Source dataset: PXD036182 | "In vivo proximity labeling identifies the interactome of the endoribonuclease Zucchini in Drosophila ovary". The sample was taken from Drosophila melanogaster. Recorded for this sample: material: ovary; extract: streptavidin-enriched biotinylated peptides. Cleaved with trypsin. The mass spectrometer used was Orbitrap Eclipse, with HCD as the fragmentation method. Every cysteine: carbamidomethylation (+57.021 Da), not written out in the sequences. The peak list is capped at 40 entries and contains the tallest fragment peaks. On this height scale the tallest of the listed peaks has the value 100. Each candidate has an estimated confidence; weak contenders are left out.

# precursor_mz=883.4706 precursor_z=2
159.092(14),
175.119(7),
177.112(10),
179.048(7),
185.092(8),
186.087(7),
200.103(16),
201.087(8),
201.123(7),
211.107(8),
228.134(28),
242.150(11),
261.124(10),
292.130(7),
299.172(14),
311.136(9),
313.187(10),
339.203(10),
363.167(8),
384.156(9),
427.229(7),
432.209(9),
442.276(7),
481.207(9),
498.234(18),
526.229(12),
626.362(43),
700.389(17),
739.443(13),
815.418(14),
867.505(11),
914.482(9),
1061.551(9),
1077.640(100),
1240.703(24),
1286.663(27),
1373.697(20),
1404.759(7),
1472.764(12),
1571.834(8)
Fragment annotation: 1077.640 y10 | 626.362 y6 | 1240.703 y11 | 498.234 a5 | 739.443 y7 | 526.229 b5 | 867.505 y8 | 339.203 internal-PLQ | 481.207 internal-GYYP | 384.156 internal-YGY | 363.167 b4 | 292.130 internal-AYG | 175.119 y1 | 442.276 y4
Best candidate: AAYGYYPLQIPSPLGR
Estimated probability: 0.99
Backbone bonds with an ion: 8 of 15
Organism: Drosophila melanogaster
Precursor neutral mass: 1764.927 Da